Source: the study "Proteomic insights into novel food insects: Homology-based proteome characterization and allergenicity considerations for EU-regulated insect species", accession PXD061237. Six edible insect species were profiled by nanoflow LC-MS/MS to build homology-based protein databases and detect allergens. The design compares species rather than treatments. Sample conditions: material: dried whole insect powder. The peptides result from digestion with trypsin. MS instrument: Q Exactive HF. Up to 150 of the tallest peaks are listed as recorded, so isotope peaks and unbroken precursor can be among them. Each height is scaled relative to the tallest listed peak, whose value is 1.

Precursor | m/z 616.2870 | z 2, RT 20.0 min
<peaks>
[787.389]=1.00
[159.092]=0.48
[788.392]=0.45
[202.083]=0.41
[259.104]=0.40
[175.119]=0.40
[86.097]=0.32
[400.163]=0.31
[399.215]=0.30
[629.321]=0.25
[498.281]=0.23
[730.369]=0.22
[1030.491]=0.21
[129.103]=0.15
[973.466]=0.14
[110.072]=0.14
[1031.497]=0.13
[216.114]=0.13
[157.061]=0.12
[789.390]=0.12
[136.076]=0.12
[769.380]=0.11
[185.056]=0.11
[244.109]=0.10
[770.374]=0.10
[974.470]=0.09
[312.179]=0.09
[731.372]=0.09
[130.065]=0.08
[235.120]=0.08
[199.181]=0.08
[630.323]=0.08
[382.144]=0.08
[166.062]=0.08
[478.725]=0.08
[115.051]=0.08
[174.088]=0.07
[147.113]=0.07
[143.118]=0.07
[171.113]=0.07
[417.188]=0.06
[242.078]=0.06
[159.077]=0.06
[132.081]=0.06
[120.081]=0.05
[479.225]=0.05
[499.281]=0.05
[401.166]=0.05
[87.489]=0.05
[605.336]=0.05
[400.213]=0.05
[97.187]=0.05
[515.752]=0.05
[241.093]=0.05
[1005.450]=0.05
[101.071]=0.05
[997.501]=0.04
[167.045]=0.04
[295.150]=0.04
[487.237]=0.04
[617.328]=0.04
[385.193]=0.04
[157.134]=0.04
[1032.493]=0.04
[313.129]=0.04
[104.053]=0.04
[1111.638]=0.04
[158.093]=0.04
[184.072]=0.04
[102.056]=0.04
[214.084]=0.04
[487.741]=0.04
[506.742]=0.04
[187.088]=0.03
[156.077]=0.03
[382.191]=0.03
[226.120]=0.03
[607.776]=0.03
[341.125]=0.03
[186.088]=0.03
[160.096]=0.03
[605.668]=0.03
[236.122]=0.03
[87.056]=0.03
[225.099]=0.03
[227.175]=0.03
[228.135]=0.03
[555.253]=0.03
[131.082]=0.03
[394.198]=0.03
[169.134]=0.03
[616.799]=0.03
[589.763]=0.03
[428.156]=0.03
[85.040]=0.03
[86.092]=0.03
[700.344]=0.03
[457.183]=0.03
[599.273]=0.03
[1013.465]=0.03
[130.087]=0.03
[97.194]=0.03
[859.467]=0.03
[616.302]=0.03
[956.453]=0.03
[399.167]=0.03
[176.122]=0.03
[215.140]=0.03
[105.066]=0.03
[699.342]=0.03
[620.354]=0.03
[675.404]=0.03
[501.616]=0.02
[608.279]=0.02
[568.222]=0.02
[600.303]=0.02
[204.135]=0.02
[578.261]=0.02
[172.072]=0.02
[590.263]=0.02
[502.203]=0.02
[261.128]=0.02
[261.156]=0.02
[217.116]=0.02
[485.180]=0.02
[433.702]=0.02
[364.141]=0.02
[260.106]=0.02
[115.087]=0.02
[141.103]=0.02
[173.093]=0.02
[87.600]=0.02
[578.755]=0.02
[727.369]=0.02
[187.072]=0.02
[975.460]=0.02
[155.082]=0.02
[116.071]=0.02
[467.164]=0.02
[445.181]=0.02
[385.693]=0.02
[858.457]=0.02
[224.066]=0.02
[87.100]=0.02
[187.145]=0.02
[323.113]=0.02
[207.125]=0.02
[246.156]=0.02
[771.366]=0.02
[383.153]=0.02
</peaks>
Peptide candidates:
1. SNGWGTMVSHR | almost certain
Chemical formula: C51H78N18O16S | Monoisotopic mass: 1230.5564 Da | Precursor mass error: +2.5 ppm | Explained intensity: 63% | Cleavages seen: 9 of 10 | Observed mass: 1230.559 Da | Residues whose order the peaks leave open: S1-N2
Peaks accounted for:
y7: 787.389
imm W: 159.092
y7 13C: 788.392
b2: 202.083
b3: 259.104
y1: 175.119
y3: 399.215
y5: 629.321
y4: 498.281
y6: 730.369
y9: 1030.491
y8: 973.466
imm H: 110.072
y9 13C: 1031.497
internal-GW-CO: 216.114
y7 13C2: 789.390
y7-H2O: 769.380
b2-NH3: 185.056
internal-GW: 244.109
y8 13C: 974.470
y2: 312.179
y6 13C: 731.372
y5 13C: 630.323
y8-NH3++: 478.725
a2: 174.088
a4: 417.188
b3-NH3: 242.078
internal-GT: 159.077
y8-NH3++ 13C: 479.225
y4 13C: 499.281
y9++: 515.752
b3-H2O: 241.093
y2-NH3: 295.150
y8++: 487.237
y7-H2O++: 385.193
y9 13C2: 1032.493
imm M: 104.053
y1-NH3: 158.093
b2-H2O: 184.072
y8++ 13C: 487.741
y9-H2O++: 506.742
p-NH3++: 607.776
imm W 13C: 160.096
imm N: 87.056
internal-SH: 225.099
internal-GT-CO: 131.082
y7++: 394.198
b4-NH3: 428.156
y9-NH3: 1013.465
y1 13C: 176.122
p-NH3++ 13C: 608.279
internal-NG: 172.072
b5: 502.203
internal-GW-CO 13C: 217.116
b5-NH3: 485.180
b3 13C: 260.106
b4: 445.181
y7-H2O++ 13C: 385.693